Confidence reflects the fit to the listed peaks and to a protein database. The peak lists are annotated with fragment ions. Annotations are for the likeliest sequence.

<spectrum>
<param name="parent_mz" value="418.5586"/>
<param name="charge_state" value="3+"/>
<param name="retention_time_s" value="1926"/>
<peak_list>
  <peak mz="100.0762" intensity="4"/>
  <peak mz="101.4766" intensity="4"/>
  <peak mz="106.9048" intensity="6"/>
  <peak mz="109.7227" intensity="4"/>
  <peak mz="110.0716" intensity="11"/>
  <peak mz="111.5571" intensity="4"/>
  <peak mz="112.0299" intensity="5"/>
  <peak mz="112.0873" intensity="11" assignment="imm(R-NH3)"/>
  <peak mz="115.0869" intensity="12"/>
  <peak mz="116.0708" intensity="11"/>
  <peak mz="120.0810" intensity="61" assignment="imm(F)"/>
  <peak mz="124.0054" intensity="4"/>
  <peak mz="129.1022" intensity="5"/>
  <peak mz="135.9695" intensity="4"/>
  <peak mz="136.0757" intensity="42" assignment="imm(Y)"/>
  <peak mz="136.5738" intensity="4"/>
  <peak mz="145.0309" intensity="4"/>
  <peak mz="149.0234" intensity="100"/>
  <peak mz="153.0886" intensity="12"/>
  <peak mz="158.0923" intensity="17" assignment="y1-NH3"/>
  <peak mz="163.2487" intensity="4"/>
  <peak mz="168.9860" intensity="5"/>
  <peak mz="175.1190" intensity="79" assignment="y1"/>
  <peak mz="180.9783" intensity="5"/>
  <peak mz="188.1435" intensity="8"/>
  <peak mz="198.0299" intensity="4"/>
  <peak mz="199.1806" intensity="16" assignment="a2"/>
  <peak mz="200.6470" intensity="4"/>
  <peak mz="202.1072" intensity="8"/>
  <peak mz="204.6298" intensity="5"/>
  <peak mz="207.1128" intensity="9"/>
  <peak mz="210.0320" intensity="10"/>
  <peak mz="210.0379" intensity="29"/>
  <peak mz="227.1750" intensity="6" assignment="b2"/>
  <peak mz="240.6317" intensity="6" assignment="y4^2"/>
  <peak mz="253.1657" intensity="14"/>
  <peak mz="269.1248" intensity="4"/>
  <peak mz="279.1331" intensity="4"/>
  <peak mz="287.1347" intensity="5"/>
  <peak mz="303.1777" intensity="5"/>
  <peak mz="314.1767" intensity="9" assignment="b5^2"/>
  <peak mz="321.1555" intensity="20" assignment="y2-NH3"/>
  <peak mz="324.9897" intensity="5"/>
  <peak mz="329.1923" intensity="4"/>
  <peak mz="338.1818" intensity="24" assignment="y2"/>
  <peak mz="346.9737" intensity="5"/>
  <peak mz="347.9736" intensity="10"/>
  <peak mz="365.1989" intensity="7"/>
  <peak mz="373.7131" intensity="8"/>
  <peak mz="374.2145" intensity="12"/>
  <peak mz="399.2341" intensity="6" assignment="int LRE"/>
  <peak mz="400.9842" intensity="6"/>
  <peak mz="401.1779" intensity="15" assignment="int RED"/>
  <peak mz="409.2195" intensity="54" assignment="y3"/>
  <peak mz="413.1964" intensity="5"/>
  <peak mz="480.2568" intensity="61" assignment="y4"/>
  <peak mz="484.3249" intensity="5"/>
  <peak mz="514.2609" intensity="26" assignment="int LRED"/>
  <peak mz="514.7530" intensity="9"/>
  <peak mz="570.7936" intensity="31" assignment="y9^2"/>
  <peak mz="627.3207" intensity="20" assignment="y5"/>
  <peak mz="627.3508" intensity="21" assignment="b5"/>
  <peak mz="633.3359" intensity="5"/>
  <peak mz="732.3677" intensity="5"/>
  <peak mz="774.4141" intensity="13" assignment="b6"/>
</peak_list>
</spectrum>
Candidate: LLREDFAAYR
Confidence: 0.99
Modified residues: none; Error: -2.0 ppm; Matched intensity: 57%; Species: Escherichia coli; Precursor neutral mass: 1252.654 Da

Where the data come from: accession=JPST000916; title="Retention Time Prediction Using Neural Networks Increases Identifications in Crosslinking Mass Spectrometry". Organism of origin: Escherichia coli. Sample conditions: strain: K-12 BW25113; material: cell lysate (soluble high molecular weight proteome); treatment: crosslinked with disuccinimidyl suberate; extract: SEC fractions pooled, SCX and hSAX fractionation; fraction: SCX 18, hSAX 10. Digestion protease: trypsin. Measurements were performed with Q Exactive as the instrument.